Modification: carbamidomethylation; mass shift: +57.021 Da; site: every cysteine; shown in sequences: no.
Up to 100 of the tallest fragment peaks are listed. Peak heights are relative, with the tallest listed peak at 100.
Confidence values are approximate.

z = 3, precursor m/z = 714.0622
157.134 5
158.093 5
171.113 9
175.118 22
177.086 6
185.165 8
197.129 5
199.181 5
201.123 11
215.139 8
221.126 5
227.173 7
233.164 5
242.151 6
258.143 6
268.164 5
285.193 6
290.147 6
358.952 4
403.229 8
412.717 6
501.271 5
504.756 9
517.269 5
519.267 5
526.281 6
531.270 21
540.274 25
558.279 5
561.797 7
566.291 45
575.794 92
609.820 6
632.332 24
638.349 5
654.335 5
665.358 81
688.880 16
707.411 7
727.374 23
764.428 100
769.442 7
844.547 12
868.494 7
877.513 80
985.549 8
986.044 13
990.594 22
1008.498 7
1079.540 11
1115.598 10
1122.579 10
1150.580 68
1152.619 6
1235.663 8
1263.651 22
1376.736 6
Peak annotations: 158.093 y(1)-NH3, 171.113 b(2), 175.118 y(1), 199.181 int(IL-CO), 201.123 int(IS), 227.173 int(IL), 258.143 b(3), 290.147 y(2), 403.229 y(3), 412.717 b(8)^2, 501.271 b(5), 504.756 b(10)^2, 531.270 b(11)-H2O^2, 540.274 b(11)^2, 566.291 y(4), 575.794 b(12)^2, 632.332 b(13)^2, 665.358 y(5), 688.880 b(14)^2, 707.411 y(13)^2, 727.374 b(7), 764.428 y(6), 877.513 y(7), 985.549 y(18)^2, 986.044 y(18)^2 iso1, 990.594 y(8), 1008.498 b(10), 1079.540 b(11), 1122.579 a(12), 1150.580 b(12), 1235.663 a(13), 1263.651 b(13), 1376.736 b(14)
Proposed peptides:
- GISSRPEPPSAAILVVYLDR | 99%
Mass error: -1.9 ppm | Cleavages seen: 15 of 19 | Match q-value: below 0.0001 | Stretches of unproven order: G1-I2, S4-R5, P6-E7, P9-S10

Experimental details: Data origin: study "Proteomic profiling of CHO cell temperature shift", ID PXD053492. The sample derives from Cricetulus griseus. Recorded for this sample: strain: CHO-K1 (monoclonal antibody producing); material: cells; medium: SFM-II; treatment: temperature shift to 31 °C. The proteins had been digested by trypsin. MS instrument: Orbitrap Eclipse | fragmentation: HCD.